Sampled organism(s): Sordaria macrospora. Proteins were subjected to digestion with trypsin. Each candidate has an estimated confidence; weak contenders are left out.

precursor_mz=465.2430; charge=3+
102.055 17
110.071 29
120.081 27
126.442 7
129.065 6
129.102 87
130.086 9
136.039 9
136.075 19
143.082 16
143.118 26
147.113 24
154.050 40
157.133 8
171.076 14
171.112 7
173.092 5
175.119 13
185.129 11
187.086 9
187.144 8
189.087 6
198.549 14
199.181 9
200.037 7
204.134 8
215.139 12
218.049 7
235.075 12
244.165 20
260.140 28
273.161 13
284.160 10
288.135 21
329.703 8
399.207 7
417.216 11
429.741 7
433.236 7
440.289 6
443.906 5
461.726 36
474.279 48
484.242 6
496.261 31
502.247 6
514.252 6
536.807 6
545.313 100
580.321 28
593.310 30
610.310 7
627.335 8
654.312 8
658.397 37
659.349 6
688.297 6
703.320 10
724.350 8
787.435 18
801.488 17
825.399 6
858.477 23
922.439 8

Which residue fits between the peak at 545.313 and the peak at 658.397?
Measured gap 113.084 versus residue mass 113.084: a match to leucine or isoleucine (L/I).

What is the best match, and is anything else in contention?
SM(+15.99)STLAEIAGNRK
ID confidence: very high
Could also be: none close

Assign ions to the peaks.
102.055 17 immonium E
110.071 29 unknown
120.081 27 unknown
126.442 7 unknown
129.065 6 unknown
129.102 87 y1-H2O
130.086 9 y1-NH3
136.039 9 unknown
136.075 19 unknown
143.082 16 unknown
143.118 26 unknown
147.113 24 y1
154.050 40 unknown
157.133 8 unknown
171.076 14 b2-CH4SO
171.112 7 unknown
173.092 5 unknown
175.119 13 unknown
185.129 11 unknown
187.086 9 unknown
187.144 8 unknown
189.087 6 unknown
198.549 14 unknown
199.181 9 unknown
200.037 7 unknown
204.134 8 unknown
215.139 12 unknown
218.049 7 unknown
235.075 12 b2
244.165 20 unknown
260.140 28 unknown
273.161 13 y5 2+
284.160 10 unknown
288.135 21 unknown
329.703 8 y6 2+
399.207 7 int. AGNR
417.216 11 unknown
429.741 7 y8 2+
433.236 7 unknown
440.289 6 unknown
443.906 5 precursor-CH4SO 3+
461.726 36 unknown
474.279 48 y4
484.242 6 unknown
496.261 31 unknown
502.247 6 unknown
514.252 6 unknown
536.807 6 y10 2+
545.313 100 y5
580.321 28 y11 2+
593.310 30 unknown
610.310 7 unknown
627.335 8 unknown
654.312 8 unknown
658.397 37 y6
659.349 6 unknown
688.297 6 unknown
703.320 10 unknown
724.350 8 unknown
787.435 18 y7
801.488 17 unknown
825.399 6 unknown
858.477 23 y8
922.439 8 unknown